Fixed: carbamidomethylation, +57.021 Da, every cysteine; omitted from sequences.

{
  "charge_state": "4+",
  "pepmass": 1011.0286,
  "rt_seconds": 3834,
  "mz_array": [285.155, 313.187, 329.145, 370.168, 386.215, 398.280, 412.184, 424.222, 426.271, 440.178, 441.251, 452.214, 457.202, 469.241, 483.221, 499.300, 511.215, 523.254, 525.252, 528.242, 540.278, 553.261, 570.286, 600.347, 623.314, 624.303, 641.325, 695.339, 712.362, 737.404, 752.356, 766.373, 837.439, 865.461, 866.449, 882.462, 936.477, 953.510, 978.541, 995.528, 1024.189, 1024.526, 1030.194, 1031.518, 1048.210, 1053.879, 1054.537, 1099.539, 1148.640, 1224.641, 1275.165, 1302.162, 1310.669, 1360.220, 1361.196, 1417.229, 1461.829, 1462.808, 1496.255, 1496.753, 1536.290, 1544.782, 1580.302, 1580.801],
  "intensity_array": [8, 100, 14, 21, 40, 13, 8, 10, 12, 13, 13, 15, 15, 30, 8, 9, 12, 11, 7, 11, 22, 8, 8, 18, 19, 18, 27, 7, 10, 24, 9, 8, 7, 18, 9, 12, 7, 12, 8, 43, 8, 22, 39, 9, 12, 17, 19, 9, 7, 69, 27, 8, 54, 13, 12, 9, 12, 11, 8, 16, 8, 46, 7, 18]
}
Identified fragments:
386.22: y3 +PNR
499.30: y4 +I
600.35: y5 +T
737.40: y6 +H
865.46: y7 +Q
978.54: y8 +L
1148.64: y10 +GL
1461.83: y13 +ELA
995.53: y18^2
1224.64: y22^2
1275.17: y23^2 +T
1310.67: y24^2 +A
1360.22: y25^2 +V
1417.23: y26^2 +N
1496.26: y28^2 +GT
1544.78: y29^2 +P
1030.19: y29^3
1580.30: y30^2 +A
1053.88: y30^3
313.19: b3 +LQA
426.27: b4 +I
882.46: b9
953.51: b10 +A
424.22: y7-18^2
1302.16: y24-17^2
1536.29: y29-17^2
766.37: b8-17
936.48: b10-17
285.16: internal NVA
329.15: internal DNV
469.24: internal PGTNV
540.28: internal PGTNVA
1496.75: y28^2 13C
1580.80: y30^2 13C
ID: LQAIGADNVAPGTNVATPVFDGAREDELAGLLQHTIPNR (confidence 0.99)
Calculated monoisotopic mass: 4040.0716 Da; Share of listed intensity explained: 67%; Observed mass: 4040.085 Da; Order not fixed by the main ion series: L1-A3, G5-V9, G12-T13, P18-D21, G22-D26, E27-A29, G30-L31, P37-R39

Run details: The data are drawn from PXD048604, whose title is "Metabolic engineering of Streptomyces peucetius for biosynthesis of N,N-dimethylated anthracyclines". The sample was obtained from Streptomyces peucetius subsp. caesius. Protein digestion was performed with trypsin. Setup: Q Exactive HF, HCD.